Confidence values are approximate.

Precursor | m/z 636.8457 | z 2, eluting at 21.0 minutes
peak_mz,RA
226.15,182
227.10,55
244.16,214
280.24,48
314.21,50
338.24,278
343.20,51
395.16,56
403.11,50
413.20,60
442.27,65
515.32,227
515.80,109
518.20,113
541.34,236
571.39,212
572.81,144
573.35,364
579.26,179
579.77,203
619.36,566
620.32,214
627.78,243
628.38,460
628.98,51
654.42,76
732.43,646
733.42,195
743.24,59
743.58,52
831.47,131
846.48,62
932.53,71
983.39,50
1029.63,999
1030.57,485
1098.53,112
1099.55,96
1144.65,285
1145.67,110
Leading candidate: KDPTVITNTQR
Posterior probability: 0.99
Modified residues: none; Elemental formula: C53H93N17O19; Theoretical neutral mass: 1271.6834 Da; Mass error: -5.1 ppm; Intensity explained: 69%; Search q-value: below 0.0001; Protein match: Phosphoglycerate kinase (AB1Y20_015805, A0AB34K1V0); Protein positions: 32-42; Protein's organism: Prymnesium parvum; Order taken from the database: N8-Q10
Fragment ions: y9 (1029.63), y6 (732.43), y5 (619.36), y9 13C (1030.57), y10 (1144.65), prec-H2O(2+) (627.78), b5 (541.34), y9(2+) (515.32), y5 13C (620.32), b2 (244.16), y6 13C (733.42), b2-H2O (226.15), y10(2+) (572.81), y7 (831.47), y4 (518.20), b10 (1098.53), y10 13C (1145.67), b10 13C (1099.55), b6 (654.42), y8 (932.53), b4 (442.27)

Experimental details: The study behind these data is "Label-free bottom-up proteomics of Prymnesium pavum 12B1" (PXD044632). Material from Prymnesium parvum was analysed. Sample conditions: strain: 12B1; material: lyophilized cell pellet; extract: tryptic peptides (urea/SDS lysate). Protease: trypsin. Setup: Orbitrap Fusion, CID. Fragments were measured at unit resolution, so match them within 0.5 m/z.